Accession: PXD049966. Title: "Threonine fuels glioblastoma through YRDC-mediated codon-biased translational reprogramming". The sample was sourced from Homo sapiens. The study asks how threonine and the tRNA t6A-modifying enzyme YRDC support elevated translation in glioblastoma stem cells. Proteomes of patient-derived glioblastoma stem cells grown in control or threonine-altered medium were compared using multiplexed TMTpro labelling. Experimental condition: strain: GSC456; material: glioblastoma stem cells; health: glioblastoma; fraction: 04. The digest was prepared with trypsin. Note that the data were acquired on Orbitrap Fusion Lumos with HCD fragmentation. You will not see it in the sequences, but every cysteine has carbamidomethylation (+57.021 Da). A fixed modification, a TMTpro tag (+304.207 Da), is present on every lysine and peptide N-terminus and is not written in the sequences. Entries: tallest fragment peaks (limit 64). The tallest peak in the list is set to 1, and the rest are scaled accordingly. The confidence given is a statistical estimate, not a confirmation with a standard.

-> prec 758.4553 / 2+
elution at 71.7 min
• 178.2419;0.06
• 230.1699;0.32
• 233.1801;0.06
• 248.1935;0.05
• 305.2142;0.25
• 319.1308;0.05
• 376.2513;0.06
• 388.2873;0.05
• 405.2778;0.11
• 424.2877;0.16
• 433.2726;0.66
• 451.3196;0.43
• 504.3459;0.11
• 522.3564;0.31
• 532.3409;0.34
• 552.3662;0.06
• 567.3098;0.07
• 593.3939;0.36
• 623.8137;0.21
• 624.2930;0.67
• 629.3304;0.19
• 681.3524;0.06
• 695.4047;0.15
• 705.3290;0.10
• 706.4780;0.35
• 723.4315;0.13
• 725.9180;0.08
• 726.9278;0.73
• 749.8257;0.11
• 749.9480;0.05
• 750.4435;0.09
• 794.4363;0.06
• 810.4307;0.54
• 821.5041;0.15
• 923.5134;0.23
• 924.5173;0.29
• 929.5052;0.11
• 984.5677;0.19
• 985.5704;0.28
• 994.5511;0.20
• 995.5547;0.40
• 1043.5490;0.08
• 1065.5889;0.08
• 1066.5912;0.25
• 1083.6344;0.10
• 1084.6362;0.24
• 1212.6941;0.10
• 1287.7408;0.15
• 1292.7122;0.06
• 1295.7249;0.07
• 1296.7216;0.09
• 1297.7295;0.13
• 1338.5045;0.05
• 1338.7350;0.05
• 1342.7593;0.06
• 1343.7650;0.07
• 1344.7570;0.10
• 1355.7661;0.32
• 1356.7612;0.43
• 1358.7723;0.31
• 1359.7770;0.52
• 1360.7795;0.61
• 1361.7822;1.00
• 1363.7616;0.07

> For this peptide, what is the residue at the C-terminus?
Lysine, symbol K.

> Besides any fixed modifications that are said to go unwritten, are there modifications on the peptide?
Modifications to report: none.

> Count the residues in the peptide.
Length: 8 residues.

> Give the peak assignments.
y1 +K (451.32) | y2 +A (522.36) | y3 +A (593.39) | y4 +I (706.48) | y5 +D (821.50) | y6 +Y (984.57) | y7 +V (1083.63) | b1 +Q (433.27) | b2 +V (532.34) | b3 +Y (695.40) | b4 +D (810.43) | b5 +I (923.51) | b6 +A (994.55) | b7 +A (1065.59) | a1 (405.28) | a2 (504.35) | precursor-17^2+ (749.95) | intact tag (305.21) | precursor-17^2+ iso1 (750.44)

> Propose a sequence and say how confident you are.
QVYDIAAK
Probability correct: 0.99
Lower-ranked matches: none close

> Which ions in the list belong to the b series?
b1, b2, b3, b4, b5, b6 and b7.